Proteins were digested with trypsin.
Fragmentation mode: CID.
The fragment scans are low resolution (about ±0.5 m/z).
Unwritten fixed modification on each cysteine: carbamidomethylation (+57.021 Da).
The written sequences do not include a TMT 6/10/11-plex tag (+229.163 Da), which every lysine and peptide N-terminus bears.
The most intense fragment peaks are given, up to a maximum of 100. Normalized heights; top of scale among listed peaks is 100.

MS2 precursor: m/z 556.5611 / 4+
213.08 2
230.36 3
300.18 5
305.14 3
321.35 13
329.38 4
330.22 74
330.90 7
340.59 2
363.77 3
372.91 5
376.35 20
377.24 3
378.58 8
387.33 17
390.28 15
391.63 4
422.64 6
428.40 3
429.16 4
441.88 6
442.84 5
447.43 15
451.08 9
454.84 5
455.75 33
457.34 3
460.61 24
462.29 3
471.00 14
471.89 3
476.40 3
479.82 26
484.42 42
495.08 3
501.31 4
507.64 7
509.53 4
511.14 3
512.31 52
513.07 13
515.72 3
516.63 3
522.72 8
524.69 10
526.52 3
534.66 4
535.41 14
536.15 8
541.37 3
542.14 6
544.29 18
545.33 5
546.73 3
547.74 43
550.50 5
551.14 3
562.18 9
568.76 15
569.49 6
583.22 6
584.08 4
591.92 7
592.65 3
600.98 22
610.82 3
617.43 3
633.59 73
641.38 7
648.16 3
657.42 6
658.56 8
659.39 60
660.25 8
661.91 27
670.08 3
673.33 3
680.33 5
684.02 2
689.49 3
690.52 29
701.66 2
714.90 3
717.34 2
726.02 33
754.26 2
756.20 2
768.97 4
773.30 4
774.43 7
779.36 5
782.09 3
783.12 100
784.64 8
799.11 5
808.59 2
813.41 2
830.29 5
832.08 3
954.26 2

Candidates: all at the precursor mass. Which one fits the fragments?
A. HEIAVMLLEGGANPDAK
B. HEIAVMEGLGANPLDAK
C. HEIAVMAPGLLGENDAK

A = HEIAVMLLEGGANPDAK. Matches among the b and y ions: 26 for A, 15 for B and 12 for C.

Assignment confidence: 99%
Annotation: y4^2 (330.22), y1 (376.35), y1 M+1 (377.24), y5^2 (387.33), b5^2 (390.28), y2 (447.43), b6^2 (455.75), y8-18^2 (471.00), y8^2 (479.82), b7^2 (512.31), y9-18^2 (535.41), y9^2 or y3-18 (544.29), y3 (562.18), b8^2 (568.76), y10^2 (600.98), b9^2 (633.59), y4 (659.39), y4 M+1 (660.25), b10^2 (661.91), b11^2 (690.52), b12^2 (726.02), b13^2 (783.12)